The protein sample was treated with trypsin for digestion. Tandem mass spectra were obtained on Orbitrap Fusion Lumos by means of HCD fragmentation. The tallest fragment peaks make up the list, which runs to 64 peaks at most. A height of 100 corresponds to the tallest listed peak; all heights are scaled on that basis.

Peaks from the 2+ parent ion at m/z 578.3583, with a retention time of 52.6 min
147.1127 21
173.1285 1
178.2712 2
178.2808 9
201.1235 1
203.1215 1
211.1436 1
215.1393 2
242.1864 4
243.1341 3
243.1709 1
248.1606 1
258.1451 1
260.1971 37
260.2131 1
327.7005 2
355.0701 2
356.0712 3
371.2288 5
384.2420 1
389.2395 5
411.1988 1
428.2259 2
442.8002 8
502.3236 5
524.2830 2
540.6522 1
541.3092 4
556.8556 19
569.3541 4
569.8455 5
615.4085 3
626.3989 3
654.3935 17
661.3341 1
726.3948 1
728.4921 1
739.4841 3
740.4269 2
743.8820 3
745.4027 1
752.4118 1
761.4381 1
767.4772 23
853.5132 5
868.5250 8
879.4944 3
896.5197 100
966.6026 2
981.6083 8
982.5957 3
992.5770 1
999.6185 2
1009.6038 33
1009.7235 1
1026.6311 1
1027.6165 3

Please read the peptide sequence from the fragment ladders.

The precursor at m/z 578.3583, charge 2+, has a neutral mass of 1154.702 Da.

y series, reading in from the C-terminus, initial value water plus a proton (19.018):
y1 147.1127: +128.0949 = K
y2 260.1971: +113.0844 = L/I
y3 389.2395: +129.0424 = E
y4 502.3236: +113.0841 = L/I
y5 615.4085: +113.0849 = L/I
y6 728.4921: +113.0836 = L/I
y8 999.6185: +271.1264 = possibly D + R
Intact peptide (MH+) less the final y ion: 156.09 = possibly R, or G + V

Starting from a proton (1.007), the b series reads from the N-terminus:
b? 428.2259: +427.2186 = an unread stretch
b? 541.3092: +113.0833 = L/I
b? 654.3935: +113.0843 = L/I
b? 767.4772: +113.0837 = L/I
b? 896.5197: +129.0425 = E
b? 1009.6038: +113.0841 = L/I
From the last b ion up to MH+ less water: 128.09 = K

Combined: [156.09][271.1264]LLLELK. These steps give only the mass of each gap. Any L could be I.

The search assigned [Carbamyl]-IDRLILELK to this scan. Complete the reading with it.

156.09 Da is [Carbamyl]-I, whose residues add up to 156.090.
271.1264 Da is DR, whose residues add up to 271.128.
Whole peptide: calculated 1154.702 Da, measured 1154.702.

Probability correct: 90%
Peak assignments: 147.11: y1; 215.14: internal-LE-CO; 242.19: y2-H2O; 243.13: internal-LE; 243.17: y2-NH3; 260.20: y2; 327.70: b5^2+; 371.23: y3-H2O; 384.24: b6^2+; 389.24: y3; 411.20: b3-NH3; 428.23: b3; 442.80: y7^2+; 502.32: y4; 524.28: b4-NH3; 541.31: b4; 569.35: p-H2O^2+; 569.85: p-NH3^2+; 615.41: y5; 626.40: a5; 654.39: b5; 728.49: y6; 739.48: a6; 767.48: b6; 868.53: a7; 879.49: b7-NH3; 896.52: b7; 981.61: y8-H2O; 982.60: y8-NH3; 992.58: b8-NH3; 999.62: y8; 1009.60: b8